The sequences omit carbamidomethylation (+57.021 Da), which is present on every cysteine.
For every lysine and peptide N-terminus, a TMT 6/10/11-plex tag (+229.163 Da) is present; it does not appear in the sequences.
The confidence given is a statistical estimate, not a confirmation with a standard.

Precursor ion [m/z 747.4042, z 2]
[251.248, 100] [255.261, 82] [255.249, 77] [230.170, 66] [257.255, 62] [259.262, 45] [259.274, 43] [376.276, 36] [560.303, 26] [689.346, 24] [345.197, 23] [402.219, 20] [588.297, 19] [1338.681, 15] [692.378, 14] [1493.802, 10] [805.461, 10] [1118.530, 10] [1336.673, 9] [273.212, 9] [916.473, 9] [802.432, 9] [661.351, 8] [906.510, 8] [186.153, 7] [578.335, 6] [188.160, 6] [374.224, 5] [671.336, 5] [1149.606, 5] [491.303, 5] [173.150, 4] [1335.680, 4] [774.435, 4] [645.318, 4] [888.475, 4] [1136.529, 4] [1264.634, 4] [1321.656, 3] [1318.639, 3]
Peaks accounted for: whole tag 230.170; y1+ 376.276; a3+ 560.303; b4+ 689.346; b1+ 345.197; b2+ 402.219; b3+ 588.297; y4+ 692.378; parent+ 1493.802; y5+ 805.461; b8+ 1118.530; b6+ 916.473; b5+ 802.432; a4+ 661.351; y6+ 906.510; y3+ 578.335; a2+ 374.224; b4-H2O+ 671.336; y8+ 1149.606; y2+ 491.303; a5+ 774.435; a6+ 888.475
Peptide: DGWTLNSDK 99%
PTMs: only the fixed ones; Monoisotopic mass: 1492.7928 Da; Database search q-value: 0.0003; Protein: Vitellogenin receptor (MGAL_10B056992, A0A8B6FRG8); Protein's organism: Mytilus galloprovincialis; Neutral mass: 1492.794 Da

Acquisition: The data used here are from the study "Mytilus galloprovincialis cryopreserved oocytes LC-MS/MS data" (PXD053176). Sample species: Mytilus galloprovincialis. Experimental condition: material: oocytes; multiplexed conditions: seawater control, DMSO 1.5 M, ethylene glycol 1.5 M, each cryoprotectant with flash freezing or monitored slow freezing; fraction: 4. Proteolysis: trypsin. Spectrometer: LTQ Orbitrap Elite.